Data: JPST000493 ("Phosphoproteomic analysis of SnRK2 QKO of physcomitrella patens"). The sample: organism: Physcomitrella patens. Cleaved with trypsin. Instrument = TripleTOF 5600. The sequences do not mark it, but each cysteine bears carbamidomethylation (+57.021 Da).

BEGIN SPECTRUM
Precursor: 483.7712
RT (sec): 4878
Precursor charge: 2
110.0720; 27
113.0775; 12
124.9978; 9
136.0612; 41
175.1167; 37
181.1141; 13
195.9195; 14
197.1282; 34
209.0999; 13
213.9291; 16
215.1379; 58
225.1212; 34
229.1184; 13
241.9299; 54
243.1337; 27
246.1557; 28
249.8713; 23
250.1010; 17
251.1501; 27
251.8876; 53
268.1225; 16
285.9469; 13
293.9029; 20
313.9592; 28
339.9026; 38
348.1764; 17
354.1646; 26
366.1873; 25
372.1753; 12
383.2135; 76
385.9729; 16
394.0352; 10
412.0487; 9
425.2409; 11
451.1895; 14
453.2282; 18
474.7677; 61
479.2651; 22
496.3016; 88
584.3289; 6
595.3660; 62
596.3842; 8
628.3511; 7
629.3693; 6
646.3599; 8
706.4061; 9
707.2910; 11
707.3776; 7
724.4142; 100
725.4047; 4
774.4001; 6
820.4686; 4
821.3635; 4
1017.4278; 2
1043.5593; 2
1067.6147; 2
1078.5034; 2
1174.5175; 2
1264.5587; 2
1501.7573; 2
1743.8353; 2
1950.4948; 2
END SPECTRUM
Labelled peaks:
y1 175.1167
y2 246.1557
y3 383.2135
y4 496.3016
y5 595.3660
y6 724.4142
b2 243.1337
b3 372.1753
b5 584.3289
y3-NH3 366.1873
y4-NH3 479.2651
y6-H2O 706.4061
y6-NH3 707.3776
y7-NH3 820.4686
b2-H2O 225.1212
b3-H2O 354.1646
b4-H2O 453.2282
a2 215.1379
parent-H2O²⁺ 474.7677
int(EV) 229.1184
int(IH) 251.1501
immonium H 110.0720
Leading candidate: ELEVIHAR (99%)
Mods: none
Chemical formula: C42H71N13O13
Error: -1.6 ppm
Bond coverage: 6 of 7
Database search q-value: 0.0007
Observed mass: 965.528 Da